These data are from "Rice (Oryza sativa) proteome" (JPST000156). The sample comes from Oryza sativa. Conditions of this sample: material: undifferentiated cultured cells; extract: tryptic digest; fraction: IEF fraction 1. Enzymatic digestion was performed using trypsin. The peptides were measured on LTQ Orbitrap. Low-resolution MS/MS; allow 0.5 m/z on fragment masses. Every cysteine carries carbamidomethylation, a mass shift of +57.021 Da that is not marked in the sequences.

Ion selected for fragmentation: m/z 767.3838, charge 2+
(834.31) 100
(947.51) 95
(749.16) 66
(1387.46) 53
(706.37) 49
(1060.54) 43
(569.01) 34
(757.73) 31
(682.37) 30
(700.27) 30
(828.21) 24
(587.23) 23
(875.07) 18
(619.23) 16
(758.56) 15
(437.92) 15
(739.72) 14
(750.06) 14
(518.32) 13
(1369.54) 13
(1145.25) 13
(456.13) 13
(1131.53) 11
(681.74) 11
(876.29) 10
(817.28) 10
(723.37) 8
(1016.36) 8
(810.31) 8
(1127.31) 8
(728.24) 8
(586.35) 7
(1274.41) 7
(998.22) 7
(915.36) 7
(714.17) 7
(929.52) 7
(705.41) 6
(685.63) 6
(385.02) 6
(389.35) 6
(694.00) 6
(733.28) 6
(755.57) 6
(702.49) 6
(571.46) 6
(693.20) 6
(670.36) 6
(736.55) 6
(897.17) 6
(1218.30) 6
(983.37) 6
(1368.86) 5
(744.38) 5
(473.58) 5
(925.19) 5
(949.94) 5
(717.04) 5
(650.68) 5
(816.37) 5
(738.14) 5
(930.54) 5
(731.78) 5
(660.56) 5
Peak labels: 389.35 = y3, 518.32 = y4, 619.23 = y5, 706.37 = y6, 834.31 = y7, 947.51 = y8, 1060.54 = y9, 1131.53 = y10, 587.23 = b6, 700.27 = b7, 828.21 = b8, 915.36 = b9, 1016.36 = b10, 1145.25 = b11, 1274.41 = b12, 1387.46 = b13, 816.37 = y7-H2O, 817.28 = y7-NH3, 929.52 = y8-H2O, 385.02 = b4-H2O, 456.13 = b5-H2O, 569.01 = b6-H2O, 682.37 = b7-H2O, 810.31 = b8-H2O, 1127.31 = b11-H2O, 1369.54 = b13-H2O
Candidates:
  EDASALIQSTEEIK (99%)
PTMs: none | Backbone bonds with an ion: 10 of 13 | Residues the ladder does not order: E1-S4